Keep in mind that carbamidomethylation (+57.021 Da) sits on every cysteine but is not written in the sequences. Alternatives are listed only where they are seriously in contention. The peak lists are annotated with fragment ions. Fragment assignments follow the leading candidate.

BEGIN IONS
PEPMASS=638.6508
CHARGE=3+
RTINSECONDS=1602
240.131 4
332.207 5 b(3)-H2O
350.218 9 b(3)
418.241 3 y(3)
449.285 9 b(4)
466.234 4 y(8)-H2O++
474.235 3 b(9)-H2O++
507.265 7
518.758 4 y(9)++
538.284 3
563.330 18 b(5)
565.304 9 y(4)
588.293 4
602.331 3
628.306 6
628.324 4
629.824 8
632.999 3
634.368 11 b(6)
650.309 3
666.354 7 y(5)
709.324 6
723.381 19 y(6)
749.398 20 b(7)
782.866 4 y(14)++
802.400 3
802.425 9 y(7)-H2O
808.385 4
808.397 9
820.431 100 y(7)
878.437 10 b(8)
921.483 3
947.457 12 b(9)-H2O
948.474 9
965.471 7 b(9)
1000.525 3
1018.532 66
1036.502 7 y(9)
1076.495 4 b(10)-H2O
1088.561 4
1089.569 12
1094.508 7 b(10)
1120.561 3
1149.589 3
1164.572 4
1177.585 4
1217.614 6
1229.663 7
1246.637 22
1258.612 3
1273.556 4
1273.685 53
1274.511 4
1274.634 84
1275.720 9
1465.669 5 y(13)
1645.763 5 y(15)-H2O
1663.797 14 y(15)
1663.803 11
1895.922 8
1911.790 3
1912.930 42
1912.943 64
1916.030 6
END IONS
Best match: HLVVNADESEPGTFKDR 0.99
Molecular formula: C82H128N24O29
Precursor error: +1.4 ppm
Explained intensity: 38%
Bonds covered: 13 of 16
Protein match: NADH-quinone oxidoreductase subunit F (nuoF, A0A3M7TES4)
Location: 76-92
Measured neutral mass: 1912.931 Da

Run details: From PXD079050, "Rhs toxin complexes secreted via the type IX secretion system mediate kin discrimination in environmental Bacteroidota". The sample comes from Chryseobacterium nematophagum. Sample conditions: material: culture supernatant (secreted proteins); genotype: wild type; time: overnight culture; extract: TCA precipitation. The enzyme used for digestion was trypsin. MS used: timsTOF HT.